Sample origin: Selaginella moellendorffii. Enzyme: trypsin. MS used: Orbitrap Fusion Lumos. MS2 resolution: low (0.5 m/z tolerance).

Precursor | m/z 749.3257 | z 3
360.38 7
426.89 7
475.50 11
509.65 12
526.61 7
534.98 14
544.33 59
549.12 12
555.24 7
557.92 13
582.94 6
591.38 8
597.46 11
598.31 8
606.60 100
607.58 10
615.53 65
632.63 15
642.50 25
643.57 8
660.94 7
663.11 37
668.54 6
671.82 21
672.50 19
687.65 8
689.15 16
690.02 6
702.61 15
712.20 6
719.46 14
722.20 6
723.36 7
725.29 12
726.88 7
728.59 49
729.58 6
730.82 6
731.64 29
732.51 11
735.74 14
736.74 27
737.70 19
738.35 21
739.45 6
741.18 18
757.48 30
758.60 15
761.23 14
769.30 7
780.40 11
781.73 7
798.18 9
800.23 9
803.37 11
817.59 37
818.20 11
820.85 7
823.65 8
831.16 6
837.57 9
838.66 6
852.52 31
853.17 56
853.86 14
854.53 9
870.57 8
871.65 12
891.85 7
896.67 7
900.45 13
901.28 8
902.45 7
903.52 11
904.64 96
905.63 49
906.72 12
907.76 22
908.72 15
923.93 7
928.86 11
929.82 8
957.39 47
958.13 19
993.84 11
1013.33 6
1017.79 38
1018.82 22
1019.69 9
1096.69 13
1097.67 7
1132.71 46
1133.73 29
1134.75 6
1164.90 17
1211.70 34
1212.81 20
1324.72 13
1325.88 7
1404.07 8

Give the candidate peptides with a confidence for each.
EGM[Oxidation]GGGGGHNPFDIFDSFFGGK - almost certain, 99%

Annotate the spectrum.
ion	m/z
b11-H2O^2+	475.50
y9^2+	509.65
b7-H2O	544.33
b12^2+	557.92
a8	591.38
b13-H2O^2+	606.60
b13^2+	615.53
y6	642.50
y6 iso1	643.57
b14-H2O^2+	663.11
b14^2+	671.82
y12^2+	689.15
b9-H2O	738.35
y7	757.48
y7 iso1	758.60
b17-H2O^2+	837.57
b10-H2O	852.52
b10	870.57
y16^2+	871.65
y8	904.64
y8 iso1	905.63
y18^2+	928.86
y19^2+	957.39
b19^2+	993.84
y9	1017.79
y9 iso1	1018.82
y10	1132.71
y10 iso1	1133.73
b14-H2O	1324.72
b14-H2O iso1	1325.88

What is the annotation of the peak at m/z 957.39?
The signal at m/z 957.39 corresponds to y19^2+, namely the last 19 residues (GGGGGHNPFDIFDSFFGGK), charge 2+.

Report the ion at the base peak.
At m/z 606.60 the ion is b13-H2O^2+, which denotes the first 13 residues (EGMGGGGGHNPFD), charge 2+ after loss of water.